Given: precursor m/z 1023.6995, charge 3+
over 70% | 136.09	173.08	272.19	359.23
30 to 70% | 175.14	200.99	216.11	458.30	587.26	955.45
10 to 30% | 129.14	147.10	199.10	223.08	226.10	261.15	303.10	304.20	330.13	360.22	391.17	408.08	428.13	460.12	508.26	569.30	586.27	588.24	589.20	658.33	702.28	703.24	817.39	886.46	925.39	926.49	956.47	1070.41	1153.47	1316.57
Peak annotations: nothing assigned
Best hit: no confident match
Neutral mass: 3068.077 Da

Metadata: In terms of species, the sample is from Mus musculus. Instrument | Orbitrap Fusion Lumos. Expect fragment mass errors of up to 0.5 m/z.